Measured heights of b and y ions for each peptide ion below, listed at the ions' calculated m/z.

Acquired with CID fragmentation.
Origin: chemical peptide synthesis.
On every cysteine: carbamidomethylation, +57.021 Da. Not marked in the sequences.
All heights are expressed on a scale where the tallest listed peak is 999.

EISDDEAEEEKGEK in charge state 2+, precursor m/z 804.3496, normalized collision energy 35
243.134	12	b2
276.155	8	y2
330.166	8	b3
333.177	157	y3
424.703	2	y7(2+)
445.193	23	b4
460.222	23	y8(2+)
461.272	151	y4
524.743	121	y9(2+)
560.220	39	b5
582.257	330	y10(2+)
590.314	176	y5
638.265	3	b11(2+)
639.770	121	y11(2+)
683.286	999	y12(2+)
689.262	35	b6
719.357	285	y6
731.297	12	b13(2+)
739.828	196	y13(2+)
760.300	26	b7
848.400	286	y7
889.342	37	b8
919.437	458	y8
1018.385	44	b9
1048.479	311	y9
1147.427	57	b10
1163.506	221	y10
1275.522	21	b11
1278.533	92	y11
1332.544	15	b12
1365.565	292	y12
1461.586	92	b13
1478.649	1	y13

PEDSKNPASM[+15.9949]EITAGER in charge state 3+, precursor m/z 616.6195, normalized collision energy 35
175.119	9	y1
181.095	2	y3(2+)
227.103	108	b2
279.132	3	b5(2+)
304.162	11	y2
336.153	4	b6(2+)
342.130	95	b3
361.183	135	y3
384.680	8	b7(2+)
388.201	8	y7(2+)
420.198	181	b8(2+)
429.162	48	b4
432.220	172	y4
461.719	59	y8(2+)
463.714	41	b9(2+)
505.235	140	y9(2+)
533.268	699	y5
537.232	74	b10(2+)
557.257	151	b5
589.280	510	y11(2+)
601.753	232	b11(2+)
646.301	362	y12(2+)
646.352	362	y6
658.295	220	b12(2+)
671.299	117	b6
708.819	39	b13(2+)
710.348	67	y13(2+)
744.338	45	b14(2+)
753.865	220	y14(2+)
768.352	2	b7
772.849	21	b15(2+)
775.394	225	y7
811.378	999	y15(2+)
837.370	51	b16(2+)
839.389	105	b8
875.899	337	y16(2+)
922.430	94	y8
926.421	65	b9
1009.462	235	y9
1073.457	15	b10
1080.499	13	y10
1177.552	46	y11
1202.499	13	b11
1291.595	18	y12
1315.583	3	b12
1419.690	1	y13

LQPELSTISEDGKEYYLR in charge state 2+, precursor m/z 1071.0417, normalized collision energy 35
451.266	18	y3
468.245	4	b4
581.329	14	b5
586.783	1	y9(2+)
614.330	40	y4
630.299	3	y10(2+)
668.361	8	b6
686.841	4	y11(2+)
699.859	1	b13(2+)
737.365	5	y12(2+)
743.372	32	y5
764.380	1	b14(2+)
769.409	7	b7
780.881	4	y13(2+)
837.423	37	y14(2+)
871.467	8	y6
882.493	29	b8
901.944	2	y15(2+)
927.444	2	b16(2+)
928.489	112	y7
950.470	999	y16(2+)
969.525	6	b9
1014.500	4	y17(2+)
1043.516	51	y8
1098.568	4	b10
1172.558	33	y9
1213.595	18	b11
1259.590	182	y10
1270.616	2	b12
1372.674	38	y11
1398.711	8	b13
1473.722	36	y12
1527.754	13	b14
1560.754	71	y13
1673.838	16	y14
1690.817	6	b15
1802.881	1	y15
1853.880	1	b16
1899.933	39	y16
1966.964	3	b17

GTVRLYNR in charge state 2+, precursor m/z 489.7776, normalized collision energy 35
159.076	62	b2
175.119	378	y1
258.145	20	b3
264.169	3	b5(2+)
283.158	12	y4(2+)
289.162	140	y2
361.209	68	y5(2+)
410.743	120	y6(2+)
414.246	326	b4
452.225	635	y3
461.267	128	y7(2+)
527.330	151	b5
565.309	891	y4
690.393	412	b6
721.410	3	y5
804.436	999	b7
820.479	9	y6

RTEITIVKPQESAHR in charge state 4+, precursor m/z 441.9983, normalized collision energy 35
128.410	3	y3(3+)
129.582	37	b2(2+)
156.593	14	y2(2+)
157.421	14	y4(3+)
175.119	45	y1
192.111	5	y3(2+)
194.103	4	b3(2+)
200.435	9	y5(3+)
235.627	59	y4(2+)
243.121	9	y6(3+)
258.156	18	b2
275.472	11	y7(3+)
300.148	36	y5(2+)
301.169	266	b5(2+)
312.178	66	y2
314.531	25	b8(3+)
318.170	10	y8(3+)
346.882	7	b9(3+)
351.193	75	y9(3+)
357.711	37	b6(2+)
364.178	160	y6(2+)
383.215	146	y3
387.199	382	b3
388.888	358	y10(3+)
407.245	34	b7(2+)
412.704	210	y7(2+)
422.570	395	y11(3+)
432.582	118	b11(3+)
460.265	23	y12(3+)
461.593	15	b12(3+)
470.247	116	y4
471.293	38	b8(2+)
476.752	175	y8(2+)
485.272	21	b13(3+)
500.283	643	b4
503.279	21	y13(3+)
526.286	999	y9(2+)
536.962	22	y14(3+)
582.828	697	y10(2+)
599.290	49	y5
601.330	373	b5
633.352	343	y11(2+)
648.370	63	b11(2+)
689.894	6	y12(2+)
714.414	78	b6
727.348	7	y6
727.404	7	b13(2+)
795.934	11	b14(2+)
804.939	1	y14(2+)
813.483	34	b7
824.401	126	y7
941.578	1	b8
952.496	6	y8
1038.631	2	b9